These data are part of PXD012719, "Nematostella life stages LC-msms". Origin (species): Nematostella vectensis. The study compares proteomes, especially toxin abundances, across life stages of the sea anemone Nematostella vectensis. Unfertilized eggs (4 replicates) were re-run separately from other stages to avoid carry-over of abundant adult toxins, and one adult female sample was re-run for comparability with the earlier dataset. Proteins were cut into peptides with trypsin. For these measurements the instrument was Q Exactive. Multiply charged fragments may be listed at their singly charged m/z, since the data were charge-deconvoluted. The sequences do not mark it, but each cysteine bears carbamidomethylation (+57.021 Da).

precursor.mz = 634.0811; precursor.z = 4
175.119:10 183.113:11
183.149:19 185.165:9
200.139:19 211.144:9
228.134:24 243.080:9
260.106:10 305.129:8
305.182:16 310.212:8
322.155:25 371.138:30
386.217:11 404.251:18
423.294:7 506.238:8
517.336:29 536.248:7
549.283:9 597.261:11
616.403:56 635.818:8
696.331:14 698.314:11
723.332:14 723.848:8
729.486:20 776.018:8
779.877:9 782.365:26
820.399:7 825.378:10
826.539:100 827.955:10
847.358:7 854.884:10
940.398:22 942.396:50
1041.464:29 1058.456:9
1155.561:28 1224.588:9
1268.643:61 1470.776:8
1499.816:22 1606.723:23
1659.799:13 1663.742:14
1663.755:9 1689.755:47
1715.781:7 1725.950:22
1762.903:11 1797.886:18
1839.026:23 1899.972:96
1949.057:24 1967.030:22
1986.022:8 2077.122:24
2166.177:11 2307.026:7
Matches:
1. AKWYPEVSHHCPNTPIVLVGTK (99%)
Mods: only the fixed ones | Elemental formula: C116H177N31O31S | Theoretical neutral mass: 2532.2947 Da | Matched intensity: 33% | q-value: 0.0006 | Protein's organism: Nematostella vectensis | Precursor neutral mass: 2532.295 Da | Stretches of unproven order: A1-K2, P5-C11, P12-N13, G20-K22
Labelled peaks:
- 305.182: y3
- 404.251: y4
- 517.336: y5
- 616.403: y6
- 729.486: y7
- 826.539: y8
- 200.139: b2
- 386.217: b3
- 549.283: b4
- 698.314: b11(2+)
- 1606.723: b13
- 536.248: b13(3+)
- 1967.030: y18-18
- 183.113: b2-17
- 1689.755: b14-18
- 310.212: PIV internal
- 423.294: PIVL internal